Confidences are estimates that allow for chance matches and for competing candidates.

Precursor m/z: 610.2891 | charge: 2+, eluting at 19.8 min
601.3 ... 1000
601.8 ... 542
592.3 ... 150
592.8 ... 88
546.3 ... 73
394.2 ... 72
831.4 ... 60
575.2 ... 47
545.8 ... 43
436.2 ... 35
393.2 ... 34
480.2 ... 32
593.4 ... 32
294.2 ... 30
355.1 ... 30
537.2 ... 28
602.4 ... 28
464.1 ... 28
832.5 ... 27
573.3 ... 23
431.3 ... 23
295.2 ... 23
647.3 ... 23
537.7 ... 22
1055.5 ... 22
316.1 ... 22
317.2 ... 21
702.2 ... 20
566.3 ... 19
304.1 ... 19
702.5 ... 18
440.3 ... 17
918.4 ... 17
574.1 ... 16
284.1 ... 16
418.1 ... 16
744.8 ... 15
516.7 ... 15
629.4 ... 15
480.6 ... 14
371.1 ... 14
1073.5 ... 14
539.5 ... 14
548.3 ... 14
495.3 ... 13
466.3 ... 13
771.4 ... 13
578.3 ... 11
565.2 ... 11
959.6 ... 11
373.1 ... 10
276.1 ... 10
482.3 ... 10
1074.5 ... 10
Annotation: y3 at 431.3, y5 at 573.3, y7 at 831.4, y8++ at 480.2, y9++ at 545.8, b5 at 647.3, b9-H2O at 1055.5, parent-H2O++ at 601.3, y7 isotope at 832.5
Best candidate: EMKEEAAFHK [confident]
Modifications: none
Chemical formula: C53H82N14O17S
Calculated monoisotopic mass: 1218.5703 Da
Mass error: -5.5 ppm
Backbone bonds with an ion: 5 of 9

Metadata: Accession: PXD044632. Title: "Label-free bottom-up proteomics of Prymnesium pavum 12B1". Species: Prymnesium parvum. The sample: strain: 12B1; material: lyophilized cell pellet; extract: tryptic peptides (urea/SDS lysate). Digestion enzyme: trypsin. Acquired on Orbitrap Fusion with CID. Fragment tolerance: 0.5 m/z.